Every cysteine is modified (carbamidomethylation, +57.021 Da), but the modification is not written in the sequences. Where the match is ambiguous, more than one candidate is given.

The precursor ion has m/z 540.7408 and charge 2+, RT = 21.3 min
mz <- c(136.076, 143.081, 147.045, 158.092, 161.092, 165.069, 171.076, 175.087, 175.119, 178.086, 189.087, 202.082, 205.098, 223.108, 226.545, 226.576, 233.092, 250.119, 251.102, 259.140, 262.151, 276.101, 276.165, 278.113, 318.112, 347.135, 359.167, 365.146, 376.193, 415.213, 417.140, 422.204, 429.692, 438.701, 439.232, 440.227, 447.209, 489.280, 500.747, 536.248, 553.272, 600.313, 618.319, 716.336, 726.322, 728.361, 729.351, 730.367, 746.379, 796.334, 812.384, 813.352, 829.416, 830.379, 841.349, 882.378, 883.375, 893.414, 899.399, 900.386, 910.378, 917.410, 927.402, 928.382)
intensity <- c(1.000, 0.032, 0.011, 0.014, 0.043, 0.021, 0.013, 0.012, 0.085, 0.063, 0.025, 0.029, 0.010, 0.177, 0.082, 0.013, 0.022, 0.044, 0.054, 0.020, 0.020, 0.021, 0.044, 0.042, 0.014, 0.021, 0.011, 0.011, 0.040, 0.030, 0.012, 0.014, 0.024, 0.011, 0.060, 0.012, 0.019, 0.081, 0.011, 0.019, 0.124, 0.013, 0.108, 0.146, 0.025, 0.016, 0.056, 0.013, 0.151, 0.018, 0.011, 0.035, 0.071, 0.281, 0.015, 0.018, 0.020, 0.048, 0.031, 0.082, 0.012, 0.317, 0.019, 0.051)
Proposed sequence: YSNYNYTR (0.99)
Elemental formula: C48H65N13O16; Precursor mass error: -0.2 ppm; Backbone bonds with an ion: 7 of 7; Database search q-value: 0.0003; Organism: Fervidobacterium pennivorans; Neutral mass: 1079.467 Da; Residues whose order the peaks leave open: none
Ions assigned: 136.076 is imm. Y, 917.410 is y7+, 830.379 is y6+, 223.108 is a2+, 716.336 is y5+, 553.272 is y4+, 175.119 is y1+, 900.386 is y7-NH3+, 439.232 is y3+, 251.102 is b2+, 250.119 is internal NY-CO, 276.165 is y2+, 278.113 is internal NY, 813.352 is y6-NH3+, 899.399 is y7-H2O+, 202.082 is internal SN, 233.092 is b2-H2O+, 347.135 is b3-H2O+, 259.140 is y2-NH3+, 536.248 is y4-NH3+, 422.204 is y3-NH3+, 158.092 is y1-NH3+, 365.146 is b3+

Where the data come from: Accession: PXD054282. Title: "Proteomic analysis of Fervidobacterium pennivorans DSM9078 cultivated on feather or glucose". The sample was obtained from Fervidobacterium pennivorans DSM 9078. Conditions of this sample: strain: DSM 9078; genome: CP003260. Proteins were cut into peptides with trypsin. The measurements were made on Orbitrap Exploris 480.